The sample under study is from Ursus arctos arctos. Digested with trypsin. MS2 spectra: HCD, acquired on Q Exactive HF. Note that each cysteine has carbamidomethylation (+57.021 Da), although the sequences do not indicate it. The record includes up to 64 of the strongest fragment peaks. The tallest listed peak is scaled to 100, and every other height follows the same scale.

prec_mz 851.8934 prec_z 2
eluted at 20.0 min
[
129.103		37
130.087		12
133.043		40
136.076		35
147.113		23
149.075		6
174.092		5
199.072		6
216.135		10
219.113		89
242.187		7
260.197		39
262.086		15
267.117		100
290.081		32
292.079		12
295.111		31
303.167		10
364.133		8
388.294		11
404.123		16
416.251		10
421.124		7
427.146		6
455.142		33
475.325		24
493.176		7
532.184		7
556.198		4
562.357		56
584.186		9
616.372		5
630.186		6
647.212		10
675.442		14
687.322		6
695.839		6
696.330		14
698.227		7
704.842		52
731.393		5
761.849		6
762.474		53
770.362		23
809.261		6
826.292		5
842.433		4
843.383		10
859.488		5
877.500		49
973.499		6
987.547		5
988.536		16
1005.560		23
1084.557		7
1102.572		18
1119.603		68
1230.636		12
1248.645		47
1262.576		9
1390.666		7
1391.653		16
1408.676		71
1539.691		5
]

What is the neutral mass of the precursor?
(m/z − 1.00728) × 2 = 1701.772 Da.

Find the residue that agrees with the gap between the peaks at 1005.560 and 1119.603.
Difference 114.043, in line with asparagine (N) (residue mass 114.043).

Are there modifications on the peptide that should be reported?
None.

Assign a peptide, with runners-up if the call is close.
1) YMCENQDSISSKLK (prob. 0.99)

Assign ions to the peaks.
267.117 -> a2; 1408.676 -> y12; 1119.603 -> y10; 562.357 -> y5; 762.474 -> y7; 704.842 -> y12++; 877.500 -> y8; 1248.645 -> y11; 133.043 -> imm C(cam); 260.197 -> y2; 129.103 -> y1-H2O; 136.076 -> imm Y; 455.142 -> b3; 290.081 -> internal CE; 295.111 -> b2; 475.325 -> y4; 1005.560 -> y9; 770.362 -> y13++; 147.113 -> y1; 1102.572 -> y10-NH3; 1391.653 -> y12-NH3; 988.536 -> y9-NH3; 404.123 -> internal CEN; 262.086 -> internal CE-CO; 675.442 -> y6; 696.330 -> y12-NH3++; 1230.636 -> y11-H2O; 292.079 -> internal MC; 130.087 -> y1-NH3; 388.294 -> y3; 843.383 -> precursor-NH3++; 303.167 -> internal SSK; 416.251 -> internal ISSK; 216.135 -> internal SK; 584.186 -> b4; 1390.666 -> y12-H2O; 421.124 -> internal MCE; 698.227 -> b5; 532.184 -> internal CENQ; 242.187 -> y2-H2O; 695.839 -> y12-H2O++; 427.146 -> a3; 809.261 -> b6-NH3; 761.849 -> y13-NH3++; 859.488 -> y8-H2O; 826.292 -> b6; 987.547 -> y9-H2O

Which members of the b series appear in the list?
b2, b3, b4, b5 and b6.

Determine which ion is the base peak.
m/z 267.117 = a2; the first 2 residues (YM), charge 1+, minus CO.